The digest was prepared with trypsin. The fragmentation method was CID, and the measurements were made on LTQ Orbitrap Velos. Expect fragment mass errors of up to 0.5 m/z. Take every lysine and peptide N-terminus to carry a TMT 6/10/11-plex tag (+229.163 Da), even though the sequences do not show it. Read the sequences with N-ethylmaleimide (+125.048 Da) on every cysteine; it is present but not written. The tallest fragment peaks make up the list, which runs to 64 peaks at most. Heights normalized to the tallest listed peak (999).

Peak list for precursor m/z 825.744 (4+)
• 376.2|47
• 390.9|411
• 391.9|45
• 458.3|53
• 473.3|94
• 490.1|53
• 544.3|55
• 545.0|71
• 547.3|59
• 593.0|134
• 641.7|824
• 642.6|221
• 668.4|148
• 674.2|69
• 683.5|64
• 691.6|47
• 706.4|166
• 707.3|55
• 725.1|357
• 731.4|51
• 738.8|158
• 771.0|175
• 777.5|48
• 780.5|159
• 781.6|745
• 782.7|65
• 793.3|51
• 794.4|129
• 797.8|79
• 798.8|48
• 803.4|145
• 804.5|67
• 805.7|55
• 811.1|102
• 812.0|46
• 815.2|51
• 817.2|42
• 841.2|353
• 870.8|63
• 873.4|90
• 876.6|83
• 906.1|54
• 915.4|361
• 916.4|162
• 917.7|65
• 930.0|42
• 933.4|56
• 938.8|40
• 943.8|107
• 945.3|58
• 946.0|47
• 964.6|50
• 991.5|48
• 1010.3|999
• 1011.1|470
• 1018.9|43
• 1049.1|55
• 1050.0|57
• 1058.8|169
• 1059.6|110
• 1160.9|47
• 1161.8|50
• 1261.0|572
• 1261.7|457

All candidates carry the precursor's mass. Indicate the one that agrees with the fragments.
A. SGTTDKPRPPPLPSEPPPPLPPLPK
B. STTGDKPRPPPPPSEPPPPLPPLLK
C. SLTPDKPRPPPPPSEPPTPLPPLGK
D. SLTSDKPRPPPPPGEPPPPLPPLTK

Answer: A, SGTTDKPRPPPLPSEPPPPLPPLPK. A count of matched b and y ions gives 22 for A, 7 for B, 4 for C and 3 for D.

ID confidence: 99%
What each peak is: y1 (376.2), y5++ (390.9), y2 (473.3), y9++ (593.0), y10++ (641.7), y4 (683.5), b16+++ or y11++ (706.4), b17+++ (738.8), b18+++ (771.0), y5 (780.5), b19+++ (803.4), b20+++ (841.2), b21+++ (873.4), y6-NH3 (876.6), b15++ (1010.3), b16++ (1058.8), b20++ (1261.0)